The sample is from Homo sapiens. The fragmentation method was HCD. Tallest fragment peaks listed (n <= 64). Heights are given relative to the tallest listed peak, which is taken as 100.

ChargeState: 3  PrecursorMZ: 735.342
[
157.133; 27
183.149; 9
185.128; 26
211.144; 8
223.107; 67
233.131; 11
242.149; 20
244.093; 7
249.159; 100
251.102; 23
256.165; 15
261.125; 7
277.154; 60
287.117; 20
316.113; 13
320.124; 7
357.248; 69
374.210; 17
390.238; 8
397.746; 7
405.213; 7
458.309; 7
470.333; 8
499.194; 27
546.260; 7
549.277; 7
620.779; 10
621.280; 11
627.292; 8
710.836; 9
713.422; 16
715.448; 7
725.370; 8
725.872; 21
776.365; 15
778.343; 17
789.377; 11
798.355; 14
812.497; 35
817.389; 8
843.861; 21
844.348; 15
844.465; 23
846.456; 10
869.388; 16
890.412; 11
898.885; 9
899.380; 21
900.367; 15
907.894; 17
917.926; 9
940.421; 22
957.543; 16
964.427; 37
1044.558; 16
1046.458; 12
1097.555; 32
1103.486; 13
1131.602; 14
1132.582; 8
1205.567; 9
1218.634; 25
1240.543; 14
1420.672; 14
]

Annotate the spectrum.
287.12 -> y2+ +HM; 499.19 -> y4+ +PD; 627.29 -> y5+ +K; 798.36 -> y7+ +GN; 869.39 -> y8+ +A; 940.42 -> y9+ +A; 1103.49 -> y10+ +Y; 1240.54 -> y11+ +H; 620.78 -> y11++; 778.34 -> y13++ +WE; 843.86 -> y14++ +M; 907.89 -> y15++ +Q; 964.43 -> y16++ +L; 277.15 -> b2+ +LY; 390.24 -> b3+ +L; 789.38 -> b13++; 898.89 -> y15-H2O++; 899.38 -> y15-NH3++; 249.16 -> a2+; 405.21 -> int(YLQ); 621.28 -> y11++ 13C

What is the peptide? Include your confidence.
LYLQMWEHYAAGNKPDHM
Match confidence: 0.99